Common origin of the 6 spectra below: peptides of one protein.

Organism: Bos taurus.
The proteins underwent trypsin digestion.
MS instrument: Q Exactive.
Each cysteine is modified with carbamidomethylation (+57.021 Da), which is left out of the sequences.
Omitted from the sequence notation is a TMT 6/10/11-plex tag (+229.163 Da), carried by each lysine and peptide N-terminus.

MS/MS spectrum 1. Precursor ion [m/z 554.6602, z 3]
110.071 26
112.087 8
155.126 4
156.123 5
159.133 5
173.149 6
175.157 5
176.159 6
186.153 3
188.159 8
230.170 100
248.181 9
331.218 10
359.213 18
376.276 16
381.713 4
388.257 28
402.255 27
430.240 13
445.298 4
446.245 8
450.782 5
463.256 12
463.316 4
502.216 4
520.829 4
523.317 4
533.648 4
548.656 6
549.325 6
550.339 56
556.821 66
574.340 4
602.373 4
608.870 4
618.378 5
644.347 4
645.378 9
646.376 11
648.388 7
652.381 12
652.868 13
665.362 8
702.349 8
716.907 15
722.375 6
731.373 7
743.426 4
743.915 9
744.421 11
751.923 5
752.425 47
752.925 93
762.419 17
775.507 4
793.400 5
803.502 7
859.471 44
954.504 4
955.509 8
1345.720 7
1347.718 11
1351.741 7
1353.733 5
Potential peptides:
- ESKPPDSSK (almost certain)
Peak identities: 230.17 [cleaved tag] | 556.82 [b6(2+)] | 550.34 [y3] | 859.47 [y6] | 402.26 [b3(2+)] | 359.21 [b1] | 762.42 [y5] | 376.28 [y1] | 430.24 [y6(2+)] | 652.38 [y8(2+)] | 331.22 [a1] | 665.36 [y4] | 446.25 [b2] | 803.50 [b3] | 548.66 [precursor-H2O(3+)] | 450.78 [b4(2+)] | 445.30 [y2-H2O] | 775.51 [a3] | 381.71 [y5(2+)] | 608.87 [y7(2+)]

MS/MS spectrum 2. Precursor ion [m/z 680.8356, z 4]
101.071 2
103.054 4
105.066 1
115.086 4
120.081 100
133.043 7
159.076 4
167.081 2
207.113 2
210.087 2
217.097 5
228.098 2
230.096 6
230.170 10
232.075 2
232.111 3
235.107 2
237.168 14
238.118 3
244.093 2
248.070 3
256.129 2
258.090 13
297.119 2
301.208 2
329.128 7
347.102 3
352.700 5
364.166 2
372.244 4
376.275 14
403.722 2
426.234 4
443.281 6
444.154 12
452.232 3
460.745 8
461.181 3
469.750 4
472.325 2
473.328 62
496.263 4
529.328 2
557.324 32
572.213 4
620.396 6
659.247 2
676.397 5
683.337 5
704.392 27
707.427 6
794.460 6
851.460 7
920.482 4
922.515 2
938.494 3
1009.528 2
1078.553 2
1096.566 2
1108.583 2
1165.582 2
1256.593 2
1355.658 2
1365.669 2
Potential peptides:
- AAANFFSASCVPCADQSSFPK (almost certain)
Peak identities: 120.08 [F immonium] | 473.33 [y2] | 557.32 [b4] | 704.39 [b5] | 237.17 [y2(2+)] | 376.28 [y1] | 258.09 [internal PC] | 444.15 [internal PCAD] | 230.17 [cleaved tag] | 133.04 [C(cam) immonium] | 851.46 [b6] | 329.13 [internal PCA] | 230.10 [internal PC-CO] | 794.46 [y5] | 443.28 [b3] | 620.40 [y3] | 707.43 [y4] | 683.34 [y10(2+)] | 217.10 [internal FS-H2O] | 676.40 [a5] | 372.24 [b2] | 159.08 [internal SA] | 920.48 [b7-H2O] | 572.21 [internal PCADQ] | 938.49 [b7] | 248.07 [internal SC] | 347.10 [internal CAD] | 235.11 [internal FS] | 207.11 [internal FS-CO] | 1365.67 [y10] | 301.21 [b1] | 101.07 [Q immonium] | 1009.53 [b8] | 244.09 [internal DQ] | 922.52 [y6] | 1355.66 [b11] | 232.08 [internal CA] | 1256.59 [b10] | 659.25 [internal PCADQS] | 529.33 [a4] | 1078.55 [b9-H2O] | 1108.58 [y8] | 1096.57 [b9]

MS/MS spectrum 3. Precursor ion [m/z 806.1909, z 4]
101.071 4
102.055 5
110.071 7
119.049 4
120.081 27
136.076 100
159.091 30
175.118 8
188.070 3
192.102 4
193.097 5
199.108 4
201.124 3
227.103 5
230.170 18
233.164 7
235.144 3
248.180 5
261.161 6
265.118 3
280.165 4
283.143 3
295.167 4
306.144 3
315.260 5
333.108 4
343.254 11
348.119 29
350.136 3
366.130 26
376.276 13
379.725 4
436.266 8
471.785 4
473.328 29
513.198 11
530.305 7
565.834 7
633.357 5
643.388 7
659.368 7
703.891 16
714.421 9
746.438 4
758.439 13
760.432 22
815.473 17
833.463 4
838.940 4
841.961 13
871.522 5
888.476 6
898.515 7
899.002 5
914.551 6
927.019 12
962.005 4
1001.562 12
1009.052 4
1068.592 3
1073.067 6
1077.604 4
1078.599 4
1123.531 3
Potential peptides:
- IPSKMDFELYLGYEYVTALQNLR (almost certain)
Peak identities: 136.08 [Y immonium] | 120.08 [F immonium] | 760.43 [b9(2+)] | 230.17 [cleaved tag] | 815.47 [y7] | 703.89 [b8(2+)] | 841.96 [b10(2+)] | 927.02 [b12(2+)] | 513.20 [internal GYEY] | 343.25 [b1] | 714.42 [y6] | 175.12 [y1] | 565.83 [b6(2+)] | 898.52 [b11(2+)] | 530.31 [y4] | 643.39 [y5] | 914.55 [y8] | 1073.07 [b14(2+)] | 102.06 [E immonium] | 315.26 [a1] | 1078.60 [y9 13C] | 1077.60 [y9] | 101.07 [Q immonium] | 350.14 [internal GYE] | 201.12 [internal VT]

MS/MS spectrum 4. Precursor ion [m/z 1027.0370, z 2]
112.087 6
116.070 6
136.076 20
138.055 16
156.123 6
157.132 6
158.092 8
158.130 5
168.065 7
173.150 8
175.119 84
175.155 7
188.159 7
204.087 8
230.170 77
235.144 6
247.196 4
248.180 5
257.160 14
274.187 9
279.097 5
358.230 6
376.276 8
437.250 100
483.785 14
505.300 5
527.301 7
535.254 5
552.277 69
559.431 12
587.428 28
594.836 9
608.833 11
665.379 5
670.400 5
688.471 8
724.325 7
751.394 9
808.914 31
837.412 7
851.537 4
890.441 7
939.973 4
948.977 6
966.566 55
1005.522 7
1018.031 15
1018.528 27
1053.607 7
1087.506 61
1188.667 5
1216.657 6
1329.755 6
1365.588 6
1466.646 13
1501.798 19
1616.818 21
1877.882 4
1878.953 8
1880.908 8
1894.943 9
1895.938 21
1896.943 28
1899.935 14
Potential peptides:
- KTYDSYLGDDYVR (almost certain)
Peak identities: 437.25 [y3] | 175.12 [y1] | 230.17 [cleaved tag] | 552.28 [y4] | 1087.51 [y9] | 966.57 [b4] | 808.91 [b10(2+)] | 587.43 [b1] | 1018.53 [precursor-NH3(2+)] | 1616.82 [b10] | 136.08 [Y immonium] | 1501.80 [b9] | 1018.03 [precursor-H2O(2+)] | 257.16 [y2-NH3] | 1466.65 [y12] | 559.43 [a1] | 608.83 [b6(2+)] | 274.19 [y2] | 751.39 [b9(2+)] | 158.09 [y1-NH3] | 1878.95 [b12] | 688.47 [b2] | 890.44 [b11(2+)] | 724.33 [y6] | 1053.61 [b5] | 837.41 [y7] | 1329.76 [b7] | 112.09 [R-NH3 immonium] | 1365.59 [y11] | 1216.66 [b6] | 665.38 [b7(2+)] | 535.25 [y4-NH3] | 279.10 [internal YD] | 1188.67 [a6] | 939.97 [b12(2+)] | 851.54 [b3]

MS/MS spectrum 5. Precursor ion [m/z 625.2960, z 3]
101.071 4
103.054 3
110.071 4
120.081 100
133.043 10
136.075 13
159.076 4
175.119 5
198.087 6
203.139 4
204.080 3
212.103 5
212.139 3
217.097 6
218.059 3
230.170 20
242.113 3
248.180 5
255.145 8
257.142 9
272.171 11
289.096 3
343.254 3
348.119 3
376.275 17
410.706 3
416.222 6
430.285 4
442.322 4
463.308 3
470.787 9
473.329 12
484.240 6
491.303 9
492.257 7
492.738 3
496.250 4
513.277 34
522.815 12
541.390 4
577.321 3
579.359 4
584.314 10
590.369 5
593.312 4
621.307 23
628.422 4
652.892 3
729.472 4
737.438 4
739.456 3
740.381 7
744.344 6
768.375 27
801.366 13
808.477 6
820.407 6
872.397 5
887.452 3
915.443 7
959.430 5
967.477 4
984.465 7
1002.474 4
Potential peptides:
- FDEFFSAGCAPGSPR (almost certain)
Peak identities: 120.08 [F immonium] | 513.28 [y5] | 768.38 [b4] | 621.31 [b3] | 230.17 [cleaved tag] | 801.37 [y8] | 272.17 [y2] | 584.31 [y6] | 133.04 [C(cam) immonium] | 257.14 [y5(2+)] | 255.15 [y2-NH3] | 915.44 [b5] | 984.47 [b6-H2O] | 740.38 [a4] | 744.34 [y7] | 416.22 [y4] | 959.43 [y10] | 175.12 [y1] | 872.40 [y9] | 593.31 [a3] | 159.08 [internal SA] | 1002.47 [b6] | 496.25 [y5-NH3] | 887.45 [a5] | 289.10 [internal AGC] | 218.06 [internal GC] | 242.11 [internal PGS]
Probably mixed in: TVM[Oxidation]ENFVAFVDK, charge 3, m/z 625.34; its peaks: 376.28 [y1] | 430.29 [b2] | 491.30 [y2] | 577.32 [b3] | 590.37 [y3] | 737.44 [y4] | 808.48 [y5] | 820.41 [b5] | 967.48 [b6]

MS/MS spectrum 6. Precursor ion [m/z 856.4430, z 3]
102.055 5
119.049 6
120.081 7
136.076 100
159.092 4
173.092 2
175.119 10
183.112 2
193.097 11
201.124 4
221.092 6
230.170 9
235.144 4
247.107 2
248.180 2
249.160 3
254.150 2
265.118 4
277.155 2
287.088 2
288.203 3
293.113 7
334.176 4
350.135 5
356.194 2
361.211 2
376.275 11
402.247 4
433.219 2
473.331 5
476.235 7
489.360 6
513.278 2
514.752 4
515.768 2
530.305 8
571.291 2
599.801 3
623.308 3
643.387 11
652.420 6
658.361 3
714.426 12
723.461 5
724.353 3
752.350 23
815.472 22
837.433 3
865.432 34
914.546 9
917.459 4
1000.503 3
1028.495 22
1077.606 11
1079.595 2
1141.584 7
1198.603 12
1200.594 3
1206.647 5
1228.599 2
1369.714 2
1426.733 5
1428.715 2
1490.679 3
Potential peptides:
- MDFELYLGYEYVTALQNLR (almost certain)
Peak identities: 136.08 [Y immonium] | 865.43 [b5] | 752.35 [b4] | 815.47 [y7] | 1028.50 [b6] | 714.43 [y6] | 1198.60 [b8] | 193.10 [internal GY-CO] | 643.39 [y5] | 1077.61 [y9] | 175.12 [y1] | 914.55 [y8] | 230.17 [cleaved tag] | 530.31 [y4] | 1141.58 [b7] | 293.11 [internal YE] | 476.24 [b2] | 120.08 [F immonium] | 221.09 [internal GY] | 1206.65 [y10] | 102.06 [E immonium] | 350.14 [internal GYE] | 1426.73 [y12] | 402.25 [y3] | 265.12 [internal YE-CO] | 201.12 [internal VT] | 334.18 [internal YLG] | 623.31 [b3] | 288.20 [y2] | 1000.50 [a6] | 837.43 [a5] | 724.35 [a4] | 249.16 [internal LY-CO] | 277.16 [internal LY] | 173.09 [internal TA] | 183.11 [internal VT-H2O] | 361.21 [b1] | 356.19 [internal LQN] | 513.28 [y4-NH3] | 1369.71 [y11]

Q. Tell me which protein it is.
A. Serotransferrin (TF, Q29443).

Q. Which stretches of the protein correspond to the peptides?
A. AAANFFSASCVPCADQSSFPK (167-187), IPSKMDFELYLGYEYVTALQNLR (328-350), MDFELYLGYEYVTALQNLR (332-350), ESKPPDSSK (351-359), FDEFFSAGCAPGSPR (499-513), KTYDSYLGDDYVR (670-682).

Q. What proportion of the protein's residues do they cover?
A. 81 of 704 residues (12%).